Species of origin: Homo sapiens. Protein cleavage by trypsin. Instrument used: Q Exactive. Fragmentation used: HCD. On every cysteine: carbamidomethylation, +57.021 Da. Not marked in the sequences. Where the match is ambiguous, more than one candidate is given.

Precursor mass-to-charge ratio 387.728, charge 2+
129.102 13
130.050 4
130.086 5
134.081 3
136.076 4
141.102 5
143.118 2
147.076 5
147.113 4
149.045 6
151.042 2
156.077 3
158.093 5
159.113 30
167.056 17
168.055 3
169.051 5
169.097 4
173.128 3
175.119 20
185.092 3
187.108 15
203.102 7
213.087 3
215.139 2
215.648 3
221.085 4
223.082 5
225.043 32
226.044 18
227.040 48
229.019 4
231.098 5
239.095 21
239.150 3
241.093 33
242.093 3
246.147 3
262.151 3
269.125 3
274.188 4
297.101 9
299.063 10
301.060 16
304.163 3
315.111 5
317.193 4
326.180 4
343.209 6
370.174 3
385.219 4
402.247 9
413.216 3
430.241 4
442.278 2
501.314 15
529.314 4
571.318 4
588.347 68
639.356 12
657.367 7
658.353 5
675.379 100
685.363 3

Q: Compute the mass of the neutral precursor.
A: The calculation (m/z − 1.00728) × 2 returns 773.441 Da.

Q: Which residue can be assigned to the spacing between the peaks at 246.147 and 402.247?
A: The spacing of 156.100 matches arginine (R), whose residue mass is 156.101.

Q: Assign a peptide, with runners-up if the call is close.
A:
- VSSVRVQ (99%)

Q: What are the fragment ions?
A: 675.379 [y6]; 588.347 [y5]; 159.113 [a2]; 187.108 [b2]; 501.314 [y4]; 402.247 [y3]; 657.367 [y6-H2O]; 343.209 [internal-SVR]; 147.076 [y1]; 658.353 [y6-NH3]; 430.241 [internal-SSVR]; 130.050 [y1-NH3]; 169.097 [b2-H2O]; 529.314 [b5]; 385.219 [y3-NH3]; 571.318 [y5-NH3]; 246.147 [y2]; 442.278 [internal-SVRV]

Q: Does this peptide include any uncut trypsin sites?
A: The chain stayed uncut after R5, which makes 1.

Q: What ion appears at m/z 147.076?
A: The peak at m/z 147.076 is the ion y1, which here means the last residue (Q), charge 1+.